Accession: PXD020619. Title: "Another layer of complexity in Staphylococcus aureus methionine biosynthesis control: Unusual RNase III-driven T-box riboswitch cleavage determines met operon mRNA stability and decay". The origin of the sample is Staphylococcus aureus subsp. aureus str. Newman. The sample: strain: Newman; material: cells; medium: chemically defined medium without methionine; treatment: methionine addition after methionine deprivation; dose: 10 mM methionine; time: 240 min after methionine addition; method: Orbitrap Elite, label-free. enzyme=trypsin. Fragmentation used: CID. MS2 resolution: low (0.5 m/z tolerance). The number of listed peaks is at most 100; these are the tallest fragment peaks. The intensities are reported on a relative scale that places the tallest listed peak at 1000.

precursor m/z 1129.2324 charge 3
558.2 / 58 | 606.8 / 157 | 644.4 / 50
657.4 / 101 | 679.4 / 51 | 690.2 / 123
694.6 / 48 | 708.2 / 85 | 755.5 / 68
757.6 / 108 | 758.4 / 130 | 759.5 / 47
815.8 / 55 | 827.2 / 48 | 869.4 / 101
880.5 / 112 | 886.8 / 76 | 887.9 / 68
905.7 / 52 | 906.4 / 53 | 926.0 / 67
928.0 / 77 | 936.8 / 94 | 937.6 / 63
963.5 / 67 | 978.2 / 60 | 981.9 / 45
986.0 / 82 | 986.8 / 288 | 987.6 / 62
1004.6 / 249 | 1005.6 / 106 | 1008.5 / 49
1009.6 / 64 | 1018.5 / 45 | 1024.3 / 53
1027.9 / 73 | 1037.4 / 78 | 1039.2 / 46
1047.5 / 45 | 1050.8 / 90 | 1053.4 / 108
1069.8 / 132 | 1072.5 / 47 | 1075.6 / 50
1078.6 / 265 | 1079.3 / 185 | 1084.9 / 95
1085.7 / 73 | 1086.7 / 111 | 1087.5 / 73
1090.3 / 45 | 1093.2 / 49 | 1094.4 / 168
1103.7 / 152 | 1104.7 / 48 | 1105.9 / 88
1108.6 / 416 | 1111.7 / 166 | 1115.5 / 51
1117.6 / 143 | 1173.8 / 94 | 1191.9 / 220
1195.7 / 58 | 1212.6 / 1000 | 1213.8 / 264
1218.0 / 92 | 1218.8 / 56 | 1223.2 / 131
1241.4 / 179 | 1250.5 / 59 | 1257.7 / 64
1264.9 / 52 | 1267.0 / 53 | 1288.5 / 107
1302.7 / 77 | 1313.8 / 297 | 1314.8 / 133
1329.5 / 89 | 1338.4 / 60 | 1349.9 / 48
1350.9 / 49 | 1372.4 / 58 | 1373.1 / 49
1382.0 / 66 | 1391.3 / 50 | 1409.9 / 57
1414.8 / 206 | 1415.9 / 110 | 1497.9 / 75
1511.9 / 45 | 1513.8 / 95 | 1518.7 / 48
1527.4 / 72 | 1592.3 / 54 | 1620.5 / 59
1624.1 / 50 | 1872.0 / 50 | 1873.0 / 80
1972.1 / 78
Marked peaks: 606.8: y11++; 644.4: y6; 657.4: y12++; 708.2: y13++; 757.6: y14++; 758.4: y7; 759.5: y7 isotope; 880.5: b16++; 986.8: b18++; 1004.6: b9; 1005.6: b9 isotope; 1078.6: b20-H2O++; 1084.9: y20++; 1103.7: b10; 1104.7: b10 isotope; 1115.5: y10; 1191.9: y22++; 1212.6: y11; 1213.8: y11 isotope; 1241.4: y23++; 1313.8: y12; 1414.8: y13; 1415.9: y13 isotope; 1513.8: y14; 1527.4: b28++; 1873.0: b17; 1972.1: b18
Potential peptides:
1) FGSGWAWLVVNN[+0.9840]GQLEIVTTPNQDNPLTEGK [moderate, 65%]
2) FGSGWAWLVVN[+0.9840]NGQLEIVTTPNQDNPLTEGK [very weak, 10%]
3) FGSGWAWLVVNNGQ[+0.9840]LEIVTTPNQDNPLTEGK [very weak, 10%]
4) other [very weak, 15%]
Neutral mass: 3384.675 Da